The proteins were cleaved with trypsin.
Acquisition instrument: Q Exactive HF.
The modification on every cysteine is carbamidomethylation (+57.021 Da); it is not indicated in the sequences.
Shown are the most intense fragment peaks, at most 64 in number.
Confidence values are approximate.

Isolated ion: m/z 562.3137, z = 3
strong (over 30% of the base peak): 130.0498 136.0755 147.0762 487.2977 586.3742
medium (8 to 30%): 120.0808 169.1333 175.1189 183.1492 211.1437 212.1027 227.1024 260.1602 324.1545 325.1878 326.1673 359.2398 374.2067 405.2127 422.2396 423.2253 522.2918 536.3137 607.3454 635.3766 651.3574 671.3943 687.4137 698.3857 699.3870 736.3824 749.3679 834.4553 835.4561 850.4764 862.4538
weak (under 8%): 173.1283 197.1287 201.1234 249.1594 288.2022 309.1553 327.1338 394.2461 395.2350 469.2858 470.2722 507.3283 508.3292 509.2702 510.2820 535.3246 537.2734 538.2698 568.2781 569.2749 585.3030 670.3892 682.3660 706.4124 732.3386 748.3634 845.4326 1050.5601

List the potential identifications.
VPPEVIAEYTVQALR
P(correct): 99%

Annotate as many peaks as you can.
Imm-Y (136.0755); a2 (169.1333); y1 (175.1189); b2 (197.1287); y2 (288.2022); internal-PPE (324.1545); y3 (359.2398); b4-H2O (405.2127); b4 (423.2253); y4-H2O (469.2858); y4-NH3 (470.2722); y4 (487.2977); b5 (522.2918); internal-PPEVIA (607.3454); b6 (635.3766); y6-NH3 (670.3892); y6 (687.4137); b7 (706.4124); b8 (835.4561); y7 (850.4764); y9 (1050.5601)
Probable second peptide in the scan: LPNPLYYIQ, charge 2, m/z 560.81; its peaks: y1 (147.0762); b2 (211.1437); y2 (260.1602); b3 (325.1878); b4 (422.2396); b5 (535.3246); b6 (698.3857)